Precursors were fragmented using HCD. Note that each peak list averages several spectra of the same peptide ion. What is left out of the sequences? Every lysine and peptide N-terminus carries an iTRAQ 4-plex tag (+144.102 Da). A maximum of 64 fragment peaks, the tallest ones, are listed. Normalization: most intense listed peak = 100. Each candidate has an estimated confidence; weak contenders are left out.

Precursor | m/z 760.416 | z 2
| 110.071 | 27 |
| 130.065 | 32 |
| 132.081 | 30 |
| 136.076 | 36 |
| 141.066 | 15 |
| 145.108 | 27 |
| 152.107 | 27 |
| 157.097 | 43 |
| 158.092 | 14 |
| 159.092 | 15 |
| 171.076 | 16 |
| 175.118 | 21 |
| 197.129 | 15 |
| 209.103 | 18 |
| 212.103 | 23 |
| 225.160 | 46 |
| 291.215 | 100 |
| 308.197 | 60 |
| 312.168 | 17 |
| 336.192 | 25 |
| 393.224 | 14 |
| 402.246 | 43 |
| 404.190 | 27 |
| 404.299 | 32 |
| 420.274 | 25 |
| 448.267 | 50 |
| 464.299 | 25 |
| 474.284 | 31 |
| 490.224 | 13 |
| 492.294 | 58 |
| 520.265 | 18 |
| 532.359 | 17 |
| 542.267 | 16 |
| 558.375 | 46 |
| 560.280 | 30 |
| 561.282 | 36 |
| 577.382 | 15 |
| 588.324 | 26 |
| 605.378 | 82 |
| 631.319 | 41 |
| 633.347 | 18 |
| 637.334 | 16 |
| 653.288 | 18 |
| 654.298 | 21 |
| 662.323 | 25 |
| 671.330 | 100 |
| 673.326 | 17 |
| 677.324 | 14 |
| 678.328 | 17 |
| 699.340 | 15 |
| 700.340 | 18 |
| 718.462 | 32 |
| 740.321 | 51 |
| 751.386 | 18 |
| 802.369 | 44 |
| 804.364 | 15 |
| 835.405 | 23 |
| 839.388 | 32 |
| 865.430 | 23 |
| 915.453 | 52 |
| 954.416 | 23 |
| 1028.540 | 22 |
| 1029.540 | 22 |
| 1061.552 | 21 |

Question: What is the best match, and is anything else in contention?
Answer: FTVLLMPNGPMR [99%]

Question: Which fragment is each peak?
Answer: 145.108 (whole tag); 158.092 (y1-NH3); 175.118 (y1); 393.224 (b2); 464.299 (a3); 474.284 (b3-H2O); 492.294 (b3); 577.382 (a4); 605.378 (b4); 654.298 (y6-NH3); 671.330 (y6); 718.462 (b5); 802.369 (y7); 915.453 (y8); 1028.540 (y9); 1029.540 (y9 13C)

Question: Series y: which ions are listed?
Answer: y1, y6, y7, y8 and y9.

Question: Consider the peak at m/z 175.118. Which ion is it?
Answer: The annotation at m/z 175.118 is y1, which stands for the last residue (R), charge 1+.

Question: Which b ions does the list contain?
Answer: b2, b3, b4 and b5.